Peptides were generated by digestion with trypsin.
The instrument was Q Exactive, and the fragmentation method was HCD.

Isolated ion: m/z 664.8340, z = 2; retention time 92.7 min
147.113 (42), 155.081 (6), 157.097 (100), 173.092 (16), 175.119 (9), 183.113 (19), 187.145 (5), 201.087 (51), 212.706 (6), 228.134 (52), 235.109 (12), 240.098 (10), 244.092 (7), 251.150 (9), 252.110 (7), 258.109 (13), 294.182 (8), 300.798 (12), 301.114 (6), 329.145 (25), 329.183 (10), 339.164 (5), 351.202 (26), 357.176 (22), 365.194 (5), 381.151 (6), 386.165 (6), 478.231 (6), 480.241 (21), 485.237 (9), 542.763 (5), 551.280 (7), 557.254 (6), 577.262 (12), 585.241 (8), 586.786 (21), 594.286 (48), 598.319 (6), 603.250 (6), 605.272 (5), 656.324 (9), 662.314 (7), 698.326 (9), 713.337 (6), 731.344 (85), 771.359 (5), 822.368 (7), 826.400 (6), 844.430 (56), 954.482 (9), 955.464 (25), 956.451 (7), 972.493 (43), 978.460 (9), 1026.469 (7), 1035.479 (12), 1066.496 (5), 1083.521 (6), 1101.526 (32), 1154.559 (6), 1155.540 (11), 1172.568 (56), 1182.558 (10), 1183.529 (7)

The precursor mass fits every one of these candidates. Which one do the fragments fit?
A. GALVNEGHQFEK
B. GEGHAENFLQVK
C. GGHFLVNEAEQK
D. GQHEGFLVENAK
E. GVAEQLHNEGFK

Candidate E. Matched b and y fragment ions: 3 for A, 4 for B, 3 for C, 2 for D and 20 for E.

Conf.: very strong, 99%
Peaks accounted for:
147.113 y1
157.097 b2
173.092 int(AE-CO)
201.087 int(AE)
228.134 b3
240.098 int(EQ-H2O)
244.092 int(NE)
251.150 int(LH)
252.110 int(HN)
258.109 int(EQ)
294.182 y2
301.114 int(NEG)
329.145 int(AEQ)
329.183 a4
339.164 b4-H2O
351.202 y3
357.176 b4
365.194 int(LHN)
381.151 int(HNE)
478.231 y8-NH3++
480.241 y4
485.237 b5
542.763 y9-NH3++
551.280 y9++
577.262 y5-NH3
586.786 y10++
594.286 y5
598.319 b6
656.324 precursor-NH3++
713.337 y6-H2O
731.344 y6
844.430 y7
954.482 y8-H2O
955.464 y8-NH3
972.493 y8
978.460 b9
1035.479 b10
1083.521 y9-H2O
1101.526 y9
1154.559 y10-H2O
1155.540 y10-NH3
1172.568 y10
1182.558 b11